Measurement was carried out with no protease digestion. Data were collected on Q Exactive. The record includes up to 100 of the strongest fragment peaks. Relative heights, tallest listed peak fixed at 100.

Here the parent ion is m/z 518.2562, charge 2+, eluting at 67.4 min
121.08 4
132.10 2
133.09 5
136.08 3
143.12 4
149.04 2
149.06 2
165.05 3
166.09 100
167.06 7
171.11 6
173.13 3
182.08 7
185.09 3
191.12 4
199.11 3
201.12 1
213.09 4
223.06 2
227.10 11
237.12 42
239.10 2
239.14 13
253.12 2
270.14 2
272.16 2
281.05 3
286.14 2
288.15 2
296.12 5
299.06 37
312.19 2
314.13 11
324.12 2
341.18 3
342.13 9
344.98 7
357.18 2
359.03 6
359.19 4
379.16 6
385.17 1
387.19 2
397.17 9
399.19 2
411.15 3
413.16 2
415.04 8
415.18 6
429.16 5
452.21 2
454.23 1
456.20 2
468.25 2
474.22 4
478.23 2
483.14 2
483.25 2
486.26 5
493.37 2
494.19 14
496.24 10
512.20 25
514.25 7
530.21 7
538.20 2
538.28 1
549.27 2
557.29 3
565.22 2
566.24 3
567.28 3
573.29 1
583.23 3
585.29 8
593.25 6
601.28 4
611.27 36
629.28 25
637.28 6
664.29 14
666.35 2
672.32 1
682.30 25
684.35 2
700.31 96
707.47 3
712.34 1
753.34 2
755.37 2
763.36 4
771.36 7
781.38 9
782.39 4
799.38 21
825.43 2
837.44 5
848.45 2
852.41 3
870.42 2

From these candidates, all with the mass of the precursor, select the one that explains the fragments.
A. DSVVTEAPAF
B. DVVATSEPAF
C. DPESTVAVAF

C, which is DPESTVAVAF.

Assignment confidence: 0.99
Explained peaks: y1 166.09 | y2 237.12 | b2 213.09 | b3 342.13 | b4 429.16 | b5 530.21 | b6 629.28 | b7 700.31 | b8 799.38 | b9 870.42 | b3-H2O 324.12 | b4-H2O 411.15 | b5-H2O 512.20 | b6-H2O 611.27 | b7-H2O 682.30 | b8-H2O 781.38 | b9-H2O 852.41 | a2 185.09 | a3 314.13 | a7 672.32 | int VA-CO 143.12 | int VA 171.11 | int TV-CO 173.13 | int PE-CO 199.11 | int TV 201.12 | int PE 227.10 | int STV-H2O 270.14 | int TVA 272.16 | int STV 288.15 | int STVA 359.19 | int PEST 415.18 | int PESTV 514.25 | int PESTVA 585.29